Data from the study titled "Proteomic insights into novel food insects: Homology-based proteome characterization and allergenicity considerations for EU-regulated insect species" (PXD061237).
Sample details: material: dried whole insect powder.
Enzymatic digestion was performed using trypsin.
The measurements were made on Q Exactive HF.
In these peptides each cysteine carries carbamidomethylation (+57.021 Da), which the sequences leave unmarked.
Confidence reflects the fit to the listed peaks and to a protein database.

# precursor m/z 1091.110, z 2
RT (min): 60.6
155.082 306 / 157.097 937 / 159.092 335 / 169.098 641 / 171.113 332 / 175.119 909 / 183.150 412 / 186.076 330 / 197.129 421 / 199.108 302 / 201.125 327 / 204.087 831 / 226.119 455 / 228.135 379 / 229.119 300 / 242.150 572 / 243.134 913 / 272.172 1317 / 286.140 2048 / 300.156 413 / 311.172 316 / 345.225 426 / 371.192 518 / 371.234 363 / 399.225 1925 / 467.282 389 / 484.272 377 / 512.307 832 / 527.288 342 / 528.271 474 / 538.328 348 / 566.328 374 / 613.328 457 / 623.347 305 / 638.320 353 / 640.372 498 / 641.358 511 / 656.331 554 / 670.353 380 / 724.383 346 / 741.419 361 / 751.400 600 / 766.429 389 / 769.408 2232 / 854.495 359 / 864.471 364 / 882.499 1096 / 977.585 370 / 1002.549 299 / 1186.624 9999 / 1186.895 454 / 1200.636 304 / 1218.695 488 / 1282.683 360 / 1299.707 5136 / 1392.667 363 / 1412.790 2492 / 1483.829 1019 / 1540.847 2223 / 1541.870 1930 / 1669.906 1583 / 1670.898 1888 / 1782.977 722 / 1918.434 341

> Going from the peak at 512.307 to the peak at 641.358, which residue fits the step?
That is a gap of 129.051, so it matches glutamate (E) (residue mass 129.043).

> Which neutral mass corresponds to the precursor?
M = (m/z − 1.00728) × 2 = 2180.205 Da.

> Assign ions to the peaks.
175.119 = y1; 272.172 = y2; 1186.624 = y11; 1299.707 = y12; 1412.790 = y13; 1483.829 = y14; 1540.847 = y15; 1669.906 = y16; 1782.977 = y17; 157.097 = b2; 286.140 = b3; 399.225 = b4; 512.307 = b5; 641.358 = b6; 769.408 = b8; 882.499 = b9; 1282.683 = y12-NH3; 623.347 = b6-H2O; 751.400 = b8-H2O; 741.419 = a8; 854.495 = a9; 201.125 = internal-LS; 229.119 = internal-VE; 242.150 = internal-GAI; 243.134 = internal-EL; 300.156 = internal-LEG; 371.192 = internal-LEGA; 159.092 = imm(W); 1670.898 = y16 iso1

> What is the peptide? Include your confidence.
GVELLEGAILPSGSSWLSLPR
Confidence: 0.99

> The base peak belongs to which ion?
What appears at m/z 1186.624 is y11, namely the last 11 residues (PSGSSWLSLPR), charge 1+.

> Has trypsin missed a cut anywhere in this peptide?
Zero missed sites.

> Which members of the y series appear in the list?
y1, y2, y11, y12, y13, y14, y15, y16 and y17.

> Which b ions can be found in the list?
b2, b3, b4, b5, b6, b8 and b9.